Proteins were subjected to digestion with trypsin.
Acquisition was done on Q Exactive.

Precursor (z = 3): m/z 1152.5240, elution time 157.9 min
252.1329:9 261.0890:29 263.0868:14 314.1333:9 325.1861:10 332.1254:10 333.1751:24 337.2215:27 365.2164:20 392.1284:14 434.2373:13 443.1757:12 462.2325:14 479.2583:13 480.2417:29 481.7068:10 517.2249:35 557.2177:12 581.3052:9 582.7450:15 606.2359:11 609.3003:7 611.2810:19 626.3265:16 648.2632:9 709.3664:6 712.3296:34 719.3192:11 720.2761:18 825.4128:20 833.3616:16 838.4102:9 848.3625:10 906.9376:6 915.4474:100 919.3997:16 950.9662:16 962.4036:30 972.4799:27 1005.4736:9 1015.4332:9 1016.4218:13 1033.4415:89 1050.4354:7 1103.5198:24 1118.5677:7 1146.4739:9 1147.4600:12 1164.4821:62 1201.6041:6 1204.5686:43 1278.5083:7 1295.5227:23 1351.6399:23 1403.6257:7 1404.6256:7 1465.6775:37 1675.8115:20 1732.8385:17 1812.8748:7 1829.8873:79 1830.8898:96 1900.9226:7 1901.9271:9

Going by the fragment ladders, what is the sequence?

At charge 3+, a precursor m/z of 1152.5240 gives a neutral mass of 3454.550 Da.

y ladder from the C-terminus, baseline water + proton = 19.018:
y(n) 333.1751: +314.1573 = possibly K + W, or Q + W
y(n) 480.2417: +147.0666 = F
y(n) 611.2810: +131.0393 = M
y(n) 712.3296: +101.0486 = T
y(n) 825.4128: +113.0832 = L/I
y(n) 972.4799: +147.0671 = F
y(n) 1103.5198: +131.0399 = M
y(n) 1204.5686: +101.0488 = T
y(n) 1351.6399: +147.0713 = F
y(n) 1465.6775: +114.0376 = N
y(n) 1675.8115: +210.1340 = possibly L/I + P
y(n) 1732.8385: +57.0270 = G
y(n) 1829.8873: +97.0488 = P
y(n) 1900.9226: +71.0353 = A
Gap between the last y ion and the whole peptide (MH+): 1554.63 = a gap (residues unknown)

Reading from the N-terminal end, the b series starts at a proton (1.007):
b(n) 557.2177: +556.2104 = a gap (residues unknown)
b(n) 720.2761: +163.0584 = Y
b(n) 833.3616: +113.0855 = L/I
b(n) 962.4036: +129.0420 = E
b(n) 1033.4415: +71.0379 = A
b(n) 1164.4821: +131.0406 = M
b(n) 1295.5227: +131.0406 = M

b 1295.5227 plus y 1900.9226 differs from the neutral mass plus two protons by 260.12 = possibly L/I + M(+15.99), or P + Y

Together the steps give [556.2104 Da]YLEAMM[260.12 Da]APG[210.1340 Da]NFTMFLTMF[314.1573 Da], with each open stretch written as its mass. I and L are not distinguished.

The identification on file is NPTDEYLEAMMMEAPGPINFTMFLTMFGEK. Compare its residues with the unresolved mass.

556.2104: NPTDE, 556.213 by calculation
260.12: ME, 260.083 by calculation
210.1340: PI, 210.137 by calculation
314.1573: GEK, 314.159 by calculation
Calculated mass 3454.530 Da; observed 3454.550 Da.

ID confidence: 0.90
Peak labels:
  333.1751 y3 +GEK
  480.2417 y4 +F
  611.2810 y5 +M
  712.3296 y6 +T
  825.4128 y7 +L
  972.4799 y8 +F
  1103.5198 y9 +M
  1204.5686 y10 +T
  1351.6399 y11 +F
  1465.6775 y12 +N
  1675.8115 y14 +PI
  838.4102 y14²⁺
  1732.8385 y15 +G
  1829.8873 y16 +P
  915.4474 y16²⁺
  1900.9226 y17 +A
  950.9662 y17²⁺
  557.2177 b5
  720.2761 b6 +Y
  833.3616 b7 +L
  962.4036 b8 +E
  1033.4415 b9 +A
  1164.4821 b10 +M
  1295.5227 b11 +M
  462.2325 y4-H2O
  1812.8748 y16-NH3
  906.9376 y16-NH3²⁺
  1015.4332 b9-H2O
  1016.4218 b9-NH3
  1146.4739 b10-H2O
  1147.4600 b10-NH3
  252.1329 internal PGP
  261.0890 internal ME
  263.0868 internal MM
  314.1333 internal PTD
  325.1861 internal PIN
  332.1254 internal EAM
  365.2164 internal PGPI
  392.1284 internal MME
  443.1757 internal PTDE
  479.2583 internal PGPIN
  606.2359 internal PTDEY
  626.3265 internal PGPINF
  719.3192 internal PTDEYL
  1830.8898 y16 isotope
  1901.9271 y17 isotope